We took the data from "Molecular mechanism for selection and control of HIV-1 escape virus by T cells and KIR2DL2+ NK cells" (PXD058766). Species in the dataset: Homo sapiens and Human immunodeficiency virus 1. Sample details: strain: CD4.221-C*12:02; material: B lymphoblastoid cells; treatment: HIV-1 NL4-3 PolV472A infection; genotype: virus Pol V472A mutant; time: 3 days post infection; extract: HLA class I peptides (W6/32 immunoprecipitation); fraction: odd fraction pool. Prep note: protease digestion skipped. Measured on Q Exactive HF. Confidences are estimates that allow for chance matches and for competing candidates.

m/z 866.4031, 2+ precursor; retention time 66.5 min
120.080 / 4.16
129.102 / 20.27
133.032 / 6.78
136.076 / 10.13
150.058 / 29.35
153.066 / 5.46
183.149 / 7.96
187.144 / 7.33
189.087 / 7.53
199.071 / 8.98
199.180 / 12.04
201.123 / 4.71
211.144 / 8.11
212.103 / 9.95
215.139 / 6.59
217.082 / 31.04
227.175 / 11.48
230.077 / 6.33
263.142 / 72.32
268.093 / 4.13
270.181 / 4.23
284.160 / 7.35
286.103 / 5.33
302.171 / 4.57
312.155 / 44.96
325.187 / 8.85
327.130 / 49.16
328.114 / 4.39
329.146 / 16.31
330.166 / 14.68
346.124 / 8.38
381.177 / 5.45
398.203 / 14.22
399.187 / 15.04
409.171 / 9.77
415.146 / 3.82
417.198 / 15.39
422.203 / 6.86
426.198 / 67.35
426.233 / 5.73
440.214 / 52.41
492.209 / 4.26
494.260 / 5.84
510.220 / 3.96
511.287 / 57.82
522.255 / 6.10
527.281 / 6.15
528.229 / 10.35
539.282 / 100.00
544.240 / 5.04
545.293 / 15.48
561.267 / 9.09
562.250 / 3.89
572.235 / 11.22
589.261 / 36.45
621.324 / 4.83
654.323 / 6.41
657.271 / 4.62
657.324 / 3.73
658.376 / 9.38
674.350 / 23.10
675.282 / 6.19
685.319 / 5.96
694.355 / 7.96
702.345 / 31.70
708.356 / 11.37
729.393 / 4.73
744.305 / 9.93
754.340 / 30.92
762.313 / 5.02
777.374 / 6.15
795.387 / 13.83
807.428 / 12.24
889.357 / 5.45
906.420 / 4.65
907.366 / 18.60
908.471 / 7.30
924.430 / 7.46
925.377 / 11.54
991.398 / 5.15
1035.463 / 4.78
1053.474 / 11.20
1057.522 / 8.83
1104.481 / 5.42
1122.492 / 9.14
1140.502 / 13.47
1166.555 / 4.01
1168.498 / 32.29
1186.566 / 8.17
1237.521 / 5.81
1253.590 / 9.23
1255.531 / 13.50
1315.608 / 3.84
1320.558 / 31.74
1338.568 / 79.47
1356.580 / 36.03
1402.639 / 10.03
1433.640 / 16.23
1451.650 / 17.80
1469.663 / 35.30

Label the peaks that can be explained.
150.06 -> y1+ +M | 263.14 -> y2+ +I | 807.43 -> y7+ | 1057.52 -> y9+ +SY | 1186.57 -> y10+ +E | 1315.61 -> y11+ +E | 1402.64 -> y12+ +S | 217.08 -> b2+ +DT | 330.17 -> b3+ +L | 417.20 -> b4+ +S | 675.28 -> b6+ +EE | 762.31 -> b7+ +S | 925.38 -> b8+ +Y | 1053.47 -> b9+ +K | 1168.50 -> b10+ +D | 1255.53 -> b11+ +S | 1356.58 -> b12+ +T | 1469.66 -> b13+ +L | 199.07 -> b2-H2O+ | 312.16 -> b3-H2O+ | 399.19 -> b4-H2O+ | 528.23 -> b5-H2O+ | 657.27 -> b6-H2O+ | 744.31 -> b7-H2O+ | 907.37 -> b8-H2O+ | 1035.46 -> b9-H2O+ | 1237.52 -> b11-H2O+ | 1338.57 -> b12-H2O+ | 1451.65 -> b13-H2O+ | 189.09 -> a2+ | 302.17 -> a3+ | 1140.50 -> a10+ | 328.11 -> internal-SEE-H2O | 346.12 -> internal-SEE | 136.08 -> immonium Y

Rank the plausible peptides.
DTLSEESYKDSTLIM
ID confidence: confident, 99%

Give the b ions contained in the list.
b2, b3, b4, b6, b7, b8, b9, b10, b11, b12 and b13.

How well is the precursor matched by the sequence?
That is an error of -0.2 ppm, since the calculated m/z is 866.4033.

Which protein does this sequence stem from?
14-3-3 protein epsilon (YWHAE, P62258, Homo sapiens), residues 207 to 221; number of other genes with the same peptide: 1.

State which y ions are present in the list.
y1, y2, y7, y9, y10, y11 and y12.